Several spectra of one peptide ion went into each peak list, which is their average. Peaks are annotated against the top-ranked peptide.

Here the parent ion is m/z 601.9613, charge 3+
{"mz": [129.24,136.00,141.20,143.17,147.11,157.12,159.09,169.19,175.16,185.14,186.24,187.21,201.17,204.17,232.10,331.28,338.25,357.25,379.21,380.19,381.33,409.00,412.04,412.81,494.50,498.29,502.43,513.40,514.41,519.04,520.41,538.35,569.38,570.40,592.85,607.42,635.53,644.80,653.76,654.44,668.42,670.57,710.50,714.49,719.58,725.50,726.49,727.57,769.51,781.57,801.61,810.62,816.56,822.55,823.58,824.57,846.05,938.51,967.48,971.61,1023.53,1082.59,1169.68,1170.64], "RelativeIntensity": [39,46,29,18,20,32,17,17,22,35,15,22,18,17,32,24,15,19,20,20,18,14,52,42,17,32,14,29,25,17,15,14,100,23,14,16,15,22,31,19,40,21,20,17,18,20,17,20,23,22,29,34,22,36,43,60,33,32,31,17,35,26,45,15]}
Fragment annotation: y(1) = 175.16 | y(2) = 338.25 | y(3) = 498.29 | y(4) = 569.38 | y(5) = 668.42 | y(6) = 781.57 | y(8) = 967.48 | y(9) = 1082.59 | y(10) = 1169.68 | y(12)^2+ = 710.50 | y(14)^2+ = 810.62 | y(15)^2+ = 846.05 | b(2) = 185.14 | b(6) = 635.53 | b(10) = 1023.53 | y(14)-18^2+ = 801.61 | a(4) = 357.25 | a(6) = 607.42 | a(2) or y(1)-18 = 157.12 | y(11)^2+ or b(13)^2+ = 653.76 | imm. Y = 136.00 | y(4) M+1 = 570.40 | y(10) M+1 = 1170.64
Match: LAAELHSN(deam)GELVAC(cam)YR
Confidence: very high
Could also be: none in contention
Modifications: deamidation on N8 and carbamidomethylation on C14
Elemental formula: C77H122N22O26S
Calculated mass: 1802.8621 Da
Explained intensity: 43%
Backbone bonds with an ion: 12 of 15
Residues whose order the peaks leave open: A3-E4, L5-H6, G9-E10

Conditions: The sample was taken from Zea mays. Fragmented by HCD. The fragment scans are low resolution (about ±0.5 m/z).